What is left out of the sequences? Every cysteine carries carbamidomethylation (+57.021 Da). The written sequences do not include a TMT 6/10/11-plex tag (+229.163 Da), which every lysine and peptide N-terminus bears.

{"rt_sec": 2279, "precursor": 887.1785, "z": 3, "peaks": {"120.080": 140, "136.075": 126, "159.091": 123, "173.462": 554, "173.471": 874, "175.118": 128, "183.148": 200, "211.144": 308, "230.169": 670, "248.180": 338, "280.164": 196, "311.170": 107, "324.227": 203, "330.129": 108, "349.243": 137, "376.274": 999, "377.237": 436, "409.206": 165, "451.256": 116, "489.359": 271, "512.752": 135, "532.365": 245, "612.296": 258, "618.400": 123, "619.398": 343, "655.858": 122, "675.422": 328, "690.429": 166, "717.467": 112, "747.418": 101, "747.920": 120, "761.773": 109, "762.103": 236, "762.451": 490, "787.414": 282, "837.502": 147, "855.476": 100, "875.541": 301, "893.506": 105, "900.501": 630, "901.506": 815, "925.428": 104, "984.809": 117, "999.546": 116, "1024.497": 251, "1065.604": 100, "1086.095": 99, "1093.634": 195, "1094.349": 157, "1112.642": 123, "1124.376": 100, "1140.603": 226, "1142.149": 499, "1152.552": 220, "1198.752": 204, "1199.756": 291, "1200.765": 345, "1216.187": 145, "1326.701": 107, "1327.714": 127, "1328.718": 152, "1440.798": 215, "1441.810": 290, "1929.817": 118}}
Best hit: FPPSELPLSELPLLLSGELK + a sodium ion in place of a proton (+21.982 Da) (site open), highly likely, 90%
Protein: DUF2433 domain-containing protein (CTHT_0043510, G0S8V0) | Taxon: Chaetomium thermophilum
Assignments:
y1: 376.274
y2: 489.359
y3: 618.400
y4: 675.422
y5: 762.451
y6: 875.541
y9: 1198.752
y18++: 1093.634
y19++: 1142.149
y19+++: 761.773
b1: 377.237
b5: 787.414
b6: 900.501
a1: 349.243
LPL internal: 324.227
imm F: 120.080
cleaved tag: 230.169
y19+++ iso1: 762.103
y9 iso1: 1199.756
y9 iso2: 1200.765

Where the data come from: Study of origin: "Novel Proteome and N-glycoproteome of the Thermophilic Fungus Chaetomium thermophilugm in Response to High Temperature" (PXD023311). The specimen is from Thermochaetoides thermophila. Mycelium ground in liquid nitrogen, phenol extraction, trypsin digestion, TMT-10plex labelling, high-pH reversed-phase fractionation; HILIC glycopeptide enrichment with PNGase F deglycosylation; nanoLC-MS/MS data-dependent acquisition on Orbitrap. The sample: strain: CGMCC 3.17990; material: mycelium; medium: CCM medium; time: 3 days growth; temperature: 30, 50 and 55 °C mixed in one TMT set; fraction: 14. Enzyme: trypsin. Acquisition: HCD on Q Exactive Plus.